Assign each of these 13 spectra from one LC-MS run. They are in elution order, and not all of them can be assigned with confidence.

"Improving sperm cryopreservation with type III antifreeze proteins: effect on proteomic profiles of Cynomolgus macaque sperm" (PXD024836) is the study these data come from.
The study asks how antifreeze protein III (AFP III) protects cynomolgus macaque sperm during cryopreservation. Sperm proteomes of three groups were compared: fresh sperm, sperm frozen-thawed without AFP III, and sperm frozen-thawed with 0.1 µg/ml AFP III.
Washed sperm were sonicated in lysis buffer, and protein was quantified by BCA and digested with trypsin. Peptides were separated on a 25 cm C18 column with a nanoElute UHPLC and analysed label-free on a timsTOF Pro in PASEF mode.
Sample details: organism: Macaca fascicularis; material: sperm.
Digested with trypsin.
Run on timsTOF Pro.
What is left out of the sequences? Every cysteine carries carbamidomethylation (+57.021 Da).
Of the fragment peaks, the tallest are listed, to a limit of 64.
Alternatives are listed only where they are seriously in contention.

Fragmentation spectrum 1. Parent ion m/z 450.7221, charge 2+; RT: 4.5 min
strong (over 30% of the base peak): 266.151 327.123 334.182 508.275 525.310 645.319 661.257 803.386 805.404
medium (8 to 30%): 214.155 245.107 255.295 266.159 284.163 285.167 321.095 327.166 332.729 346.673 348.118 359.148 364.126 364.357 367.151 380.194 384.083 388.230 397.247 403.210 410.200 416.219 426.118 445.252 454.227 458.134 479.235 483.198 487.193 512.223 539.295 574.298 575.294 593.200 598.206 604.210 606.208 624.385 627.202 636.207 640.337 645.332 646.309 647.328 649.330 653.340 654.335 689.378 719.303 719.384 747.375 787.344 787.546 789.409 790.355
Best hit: PGTAEGAAAR (75%); or none of these (25%)
Fragment ions:
b4	327.166
y4	388.230
y5	445.252
y6	574.298
y7	645.332

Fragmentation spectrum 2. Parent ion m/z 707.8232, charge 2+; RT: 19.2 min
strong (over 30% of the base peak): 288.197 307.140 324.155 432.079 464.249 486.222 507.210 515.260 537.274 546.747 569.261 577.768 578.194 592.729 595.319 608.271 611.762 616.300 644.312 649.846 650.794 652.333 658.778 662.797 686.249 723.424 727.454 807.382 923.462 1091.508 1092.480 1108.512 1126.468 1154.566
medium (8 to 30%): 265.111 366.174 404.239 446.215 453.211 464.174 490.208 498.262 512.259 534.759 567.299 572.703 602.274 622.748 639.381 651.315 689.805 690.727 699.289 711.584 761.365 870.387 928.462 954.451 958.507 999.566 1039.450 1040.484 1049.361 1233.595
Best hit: unidentified

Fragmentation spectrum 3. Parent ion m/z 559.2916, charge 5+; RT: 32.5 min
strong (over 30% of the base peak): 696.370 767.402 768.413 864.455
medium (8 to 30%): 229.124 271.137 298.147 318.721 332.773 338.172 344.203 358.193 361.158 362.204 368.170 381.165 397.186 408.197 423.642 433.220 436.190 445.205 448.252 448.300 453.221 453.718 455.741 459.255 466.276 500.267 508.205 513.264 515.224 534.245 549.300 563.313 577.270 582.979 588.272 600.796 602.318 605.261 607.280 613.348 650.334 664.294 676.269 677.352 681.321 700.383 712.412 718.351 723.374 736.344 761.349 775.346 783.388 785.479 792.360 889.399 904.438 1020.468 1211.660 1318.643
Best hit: PGPGSHEVQQVTVHKPHIPAFTMGIK (90%)
Mods: none
Chemical formula: C126H198N36O34S
Monoisotopic mass: 2791.4592 Da
Fragment ions:
b9^2+	445.205
y4	448.252
internal HKPH	500.267
internal PGSHE	508.205
b6-H2O	515.224
y5	549.300
internal PGSHEV	607.280
y6	696.370
b14-H2O^2+	718.351
b8	761.349
y7	767.402
y8	864.455
b9	889.399
y11	1211.660

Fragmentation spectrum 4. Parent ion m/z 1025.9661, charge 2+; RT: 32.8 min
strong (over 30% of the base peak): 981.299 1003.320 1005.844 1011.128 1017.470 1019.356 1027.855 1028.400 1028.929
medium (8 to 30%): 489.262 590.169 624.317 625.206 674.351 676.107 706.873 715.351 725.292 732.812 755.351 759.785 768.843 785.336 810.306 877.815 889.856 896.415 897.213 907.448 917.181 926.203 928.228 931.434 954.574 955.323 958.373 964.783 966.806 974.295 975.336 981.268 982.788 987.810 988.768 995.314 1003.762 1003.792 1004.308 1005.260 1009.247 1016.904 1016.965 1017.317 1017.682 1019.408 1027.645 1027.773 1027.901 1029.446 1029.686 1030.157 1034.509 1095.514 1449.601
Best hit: EVDERPTEQYSDIGGLDK (50%); or none of these (50%)
Fragment ions:
y5	489.262
p-H2O^2+	1016.965
p-NH3^2+	1017.470
y10	1095.514
b12	1449.601

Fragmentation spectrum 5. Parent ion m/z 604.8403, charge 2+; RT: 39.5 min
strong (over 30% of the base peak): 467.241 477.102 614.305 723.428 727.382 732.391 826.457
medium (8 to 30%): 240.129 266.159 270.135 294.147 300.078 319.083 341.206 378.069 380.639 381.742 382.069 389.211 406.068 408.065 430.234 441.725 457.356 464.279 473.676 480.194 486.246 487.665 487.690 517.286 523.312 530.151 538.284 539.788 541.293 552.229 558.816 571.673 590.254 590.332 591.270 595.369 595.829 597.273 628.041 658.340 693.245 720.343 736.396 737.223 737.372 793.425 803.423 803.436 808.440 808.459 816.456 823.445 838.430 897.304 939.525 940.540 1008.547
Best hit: LSS[Dehydrated]LVIQMAHK (75%); or LS[Dehydrated]SLVIQMAHK (10%)
These differ only in where the modification sits.
Fragment ions (top candidate):
y2-H2O	266.159
b5-H2O	464.279
y4	486.246
y10-NH3^2+	539.788
b6	595.369
p-H2O^2+	595.829
y5-NH3	597.273
y5	614.305
b7	723.428
y6	727.382
y7	826.457
y8	939.525
y9	1008.547

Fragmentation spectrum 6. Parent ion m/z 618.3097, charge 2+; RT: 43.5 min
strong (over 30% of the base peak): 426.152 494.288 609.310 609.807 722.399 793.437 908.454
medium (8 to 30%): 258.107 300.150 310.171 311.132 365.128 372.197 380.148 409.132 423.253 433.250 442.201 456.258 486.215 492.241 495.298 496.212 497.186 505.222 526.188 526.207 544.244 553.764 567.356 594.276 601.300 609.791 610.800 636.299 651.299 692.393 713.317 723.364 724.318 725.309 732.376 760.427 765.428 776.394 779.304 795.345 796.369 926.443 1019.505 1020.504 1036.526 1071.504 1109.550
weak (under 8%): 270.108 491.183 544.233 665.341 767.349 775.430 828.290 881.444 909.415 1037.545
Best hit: QAQDALDALYK (99%)
Mods: none
Chemical formula: C54H86N14O19
Monoisotopic mass: 1234.6194 Da
Cleavage: one end was not made by the enzyme
Fragment ions:
internal DAL	300.150
y2	310.171
b3-NH3	311.132
y3	423.253
b4-NH3	426.152
y4	494.288
b5-H2O	496.212
b5-NH3	497.186
p-H2O^2+	609.310
p-NH3^2+	609.791
p-H2O^2+ M+1	609.807
y6	722.399
b7-H2O	724.318
b7-NH3	725.309
y7-H2O	775.430
y7-NH3	776.394
y7	793.437
b8-H2O	795.345
y8	908.454
b9-NH3	909.415
b9	926.443
y9-NH3	1019.505
y9-NH3 M+1	1020.504
y9	1036.526
b10-H2O	1071.504

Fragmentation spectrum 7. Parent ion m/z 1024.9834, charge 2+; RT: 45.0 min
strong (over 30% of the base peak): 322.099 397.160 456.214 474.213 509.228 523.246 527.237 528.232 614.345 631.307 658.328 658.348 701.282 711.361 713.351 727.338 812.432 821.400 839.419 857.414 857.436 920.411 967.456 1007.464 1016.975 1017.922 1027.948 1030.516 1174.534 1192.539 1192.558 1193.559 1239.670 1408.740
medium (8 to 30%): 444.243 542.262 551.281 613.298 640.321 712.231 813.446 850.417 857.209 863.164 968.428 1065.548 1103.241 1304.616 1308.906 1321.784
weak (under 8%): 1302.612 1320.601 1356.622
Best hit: SVSEAALAQPQGPLGTDS[Phospho]LK (45%); or SVSEAALAQPQGPLGT[Phospho]DSLK (10%); or none of these (45%)
These differ only in where the modification sits.
Fragment ions (top candidate):
y4-H3PO4	444.243
b5-H2O	456.214
b5	474.213
b6-H2O	527.237
b7-H2O	640.321
b7	658.348
b8-H2O	711.361
b9-H2O	839.419
b9	857.436
y9	967.456
y11-H2O	1174.534
y11	1192.558
y11 M+1	1193.559
y12-H2O	1302.612
y12	1320.601

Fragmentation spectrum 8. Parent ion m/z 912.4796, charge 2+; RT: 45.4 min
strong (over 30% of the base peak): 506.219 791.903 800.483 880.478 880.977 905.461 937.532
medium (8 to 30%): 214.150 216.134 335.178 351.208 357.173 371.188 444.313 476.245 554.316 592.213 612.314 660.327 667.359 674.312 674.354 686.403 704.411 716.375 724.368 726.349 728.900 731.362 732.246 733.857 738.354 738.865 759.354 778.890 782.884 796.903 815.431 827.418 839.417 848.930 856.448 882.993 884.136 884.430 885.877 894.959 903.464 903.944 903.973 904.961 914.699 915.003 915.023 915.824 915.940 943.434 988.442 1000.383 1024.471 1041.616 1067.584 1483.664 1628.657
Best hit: LQEM[Oxidation]QIQHPTASLIAK (45%); or none of these (55%)
Fragment ions:
a2	214.150
b3	371.188
y4	444.313
y7-NH3	686.403
a6	731.362
b13-H2O^2+	738.354
b6	759.354
y14^2+	791.903
y8	800.483
b15^2+	839.417
p-CH4SO^2+	880.478
p-H2O^2+	903.464
p-NH3^2+	903.973
y9	937.532
b8	1024.471

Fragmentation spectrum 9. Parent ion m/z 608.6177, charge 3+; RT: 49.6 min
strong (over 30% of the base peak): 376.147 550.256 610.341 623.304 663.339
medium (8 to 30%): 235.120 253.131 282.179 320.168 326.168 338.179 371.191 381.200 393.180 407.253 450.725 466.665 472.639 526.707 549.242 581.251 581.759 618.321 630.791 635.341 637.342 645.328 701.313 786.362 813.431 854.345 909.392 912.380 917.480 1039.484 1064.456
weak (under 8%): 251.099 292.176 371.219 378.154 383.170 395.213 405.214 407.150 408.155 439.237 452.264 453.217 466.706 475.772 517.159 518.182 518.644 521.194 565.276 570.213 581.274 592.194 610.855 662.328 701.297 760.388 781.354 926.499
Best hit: HSLPDLPYDYGALEPH (90%)
Mods: none
Chemical formula: C84H118N20O26
Monoisotopic mass: 1822.8526 Da
Cleavage: one end was not made by the enzyme
Fragment ions:
y2	253.131
b3-H2O	320.168
internal LPD	326.168
b3	338.179
internal GALE	371.191
internal PYD	376.147
internal DYGA	407.150
b8-H2O^2+	453.217
b5	550.256
y10^2+	581.251
y6	623.304
a6	635.341
b6-H2O	645.328
b6	663.339
b7	760.388
b14^2+	786.362
y9	1064.456

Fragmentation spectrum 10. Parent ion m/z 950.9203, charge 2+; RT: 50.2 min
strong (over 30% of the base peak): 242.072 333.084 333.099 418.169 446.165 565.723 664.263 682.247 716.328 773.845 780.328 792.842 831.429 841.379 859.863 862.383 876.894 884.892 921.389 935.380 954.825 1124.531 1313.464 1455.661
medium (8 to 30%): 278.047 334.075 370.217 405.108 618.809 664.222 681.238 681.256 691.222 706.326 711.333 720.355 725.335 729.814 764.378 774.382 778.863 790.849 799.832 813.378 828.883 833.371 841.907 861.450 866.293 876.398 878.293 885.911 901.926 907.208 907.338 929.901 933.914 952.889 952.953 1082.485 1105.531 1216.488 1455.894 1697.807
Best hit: DCGIPLSHLQVDGGMTSN (90%)
Mods: only the fixed ones
Chemical formula: C77H125N23O29S2
Monoisotopic mass: 1899.8455 Da
Cleavage: one end was not made by the enzyme
Fragment ions:
b3	333.084
a4	418.169
b4	446.165
y7-NH3	664.222
y7	681.256
b14-H2O^2+	716.328
b14^2+	725.335
b15^2+	790.849
y16^2+	813.378
b16^2+	841.379
b8-H2O	862.383
b17-NH3^2+	876.398
b17-NH3^2+ M+1	876.894
b17^2+	884.892
y14	1455.661

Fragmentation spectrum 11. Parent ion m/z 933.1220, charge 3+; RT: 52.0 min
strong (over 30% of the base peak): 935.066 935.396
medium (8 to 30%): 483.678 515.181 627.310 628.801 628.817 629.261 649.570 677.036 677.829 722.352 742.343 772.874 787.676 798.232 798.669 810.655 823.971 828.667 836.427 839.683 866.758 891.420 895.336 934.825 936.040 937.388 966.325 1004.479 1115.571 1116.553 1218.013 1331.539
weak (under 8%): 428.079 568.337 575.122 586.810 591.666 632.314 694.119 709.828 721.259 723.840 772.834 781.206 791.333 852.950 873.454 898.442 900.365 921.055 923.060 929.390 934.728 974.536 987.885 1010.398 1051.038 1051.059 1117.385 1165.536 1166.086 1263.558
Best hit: DEMGRPILNAGVTPEGRPPLQVCQY (60%); or none of these (40%)
Fragment ions:
b12^2+	627.310
y12^2+	722.352
y13^2+	772.874
y8	1004.479
b20^2+	1051.038

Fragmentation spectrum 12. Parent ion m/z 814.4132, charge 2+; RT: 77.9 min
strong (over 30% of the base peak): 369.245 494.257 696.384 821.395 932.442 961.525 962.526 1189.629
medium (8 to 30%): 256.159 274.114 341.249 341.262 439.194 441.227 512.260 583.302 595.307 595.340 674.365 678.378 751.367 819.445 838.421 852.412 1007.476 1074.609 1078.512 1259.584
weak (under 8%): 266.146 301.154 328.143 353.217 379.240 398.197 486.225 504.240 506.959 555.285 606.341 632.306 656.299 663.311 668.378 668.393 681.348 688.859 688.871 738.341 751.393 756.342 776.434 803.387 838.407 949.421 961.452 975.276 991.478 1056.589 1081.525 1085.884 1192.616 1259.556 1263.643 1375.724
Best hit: LAALPETPPAIDWAY (99%)
Mods: none
Chemical formula: C78H114N16O22
Monoisotopic mass: 1626.8294 Da
Cleavage: one end was not made by the enzyme
Fragment ions:
b3	256.159
internal PPA	266.146
a4	341.249
internal AALP	353.217
b4	369.245
y3	439.194
internal LPET	441.227
internal PPAID	494.257
b6	595.340
a7	668.393
b7-H2O	678.378
b7	696.384
y6	738.341
y8	932.442
b10	961.525
b10 M+1	962.526
b11-H2O	1056.589
b11	1074.609
b12	1189.629
y11	1259.584
b13	1375.724

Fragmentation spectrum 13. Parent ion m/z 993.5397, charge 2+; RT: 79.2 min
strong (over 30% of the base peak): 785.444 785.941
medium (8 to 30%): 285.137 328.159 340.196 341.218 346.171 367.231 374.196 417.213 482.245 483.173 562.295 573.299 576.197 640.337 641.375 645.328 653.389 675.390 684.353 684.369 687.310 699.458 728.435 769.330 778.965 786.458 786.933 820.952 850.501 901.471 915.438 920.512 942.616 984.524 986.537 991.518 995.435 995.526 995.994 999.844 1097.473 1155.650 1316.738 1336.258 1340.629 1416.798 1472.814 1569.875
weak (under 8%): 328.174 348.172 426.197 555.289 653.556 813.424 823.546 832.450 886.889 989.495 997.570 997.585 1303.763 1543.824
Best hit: MTIAPGLFGTPLLTSLPEK (90%)
Mods: none
Chemical formula: C92H152N20O26S
Monoisotopic mass: 1985.0907 Da
Cleavage: one end was not made by the enzyme
Fragment ions:
b3	346.171
b4	417.213
internal PGLFGT	573.299
b7	684.369
y15^2+	785.444
y15^2+ M+1	785.941
b8-H2O	813.424
y16^2+	820.952
b10	989.495
y9	997.585
y11	1155.650
y14	1472.814
y15	1569.875